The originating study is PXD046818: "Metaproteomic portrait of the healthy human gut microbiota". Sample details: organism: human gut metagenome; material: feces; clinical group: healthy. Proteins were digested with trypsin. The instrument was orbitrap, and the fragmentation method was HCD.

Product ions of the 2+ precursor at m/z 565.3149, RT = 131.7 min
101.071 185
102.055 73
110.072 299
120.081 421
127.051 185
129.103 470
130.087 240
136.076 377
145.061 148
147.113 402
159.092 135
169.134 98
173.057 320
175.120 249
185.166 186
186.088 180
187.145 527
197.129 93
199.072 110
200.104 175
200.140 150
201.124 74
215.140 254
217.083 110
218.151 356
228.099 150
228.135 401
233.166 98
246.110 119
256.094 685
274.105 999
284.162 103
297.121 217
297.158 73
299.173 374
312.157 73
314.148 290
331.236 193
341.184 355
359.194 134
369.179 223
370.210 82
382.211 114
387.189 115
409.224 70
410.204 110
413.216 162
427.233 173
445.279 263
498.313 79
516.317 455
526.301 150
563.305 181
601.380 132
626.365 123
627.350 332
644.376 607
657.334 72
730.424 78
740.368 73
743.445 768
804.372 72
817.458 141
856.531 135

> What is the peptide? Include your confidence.
GDTLVQANLAK
Confidence: 99%

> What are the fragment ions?
101.071 is imm. Q, 129.103 is y1-H2O, 130.087 is y1-NH3, 145.061 is a2, 147.113 is y1, 173.057 is b2, 186.088 is int AN, 187.145 is int TL-CO, 197.129 is int TL-H2O, 199.072 is int DT-H2O, 200.104 is int QA, 200.140 is y2-H2O, 201.124 is y2-NH3, 215.140 is int TL, 217.083 is int DT, 218.151 is y2, 228.135 is int VQ, 246.110 is a3, 256.094 is b3-H2O, 274.105 is b3, 299.173 is int VQA, 314.148 is int QAN, 331.236 is y3, 359.194 is a4, 369.179 is b4-H2O, 370.210 is int ANLA, 387.189 is b4, 413.216 is int VQAN, 427.233 is int QANL, 445.279 is y4, 516.317 is y5, 627.350 is y6-NH3, 644.376 is y6, 743.445 is y7, 856.531 is y8

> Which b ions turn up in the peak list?
b2, b3 and b4.

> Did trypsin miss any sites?
Missed sites: 0.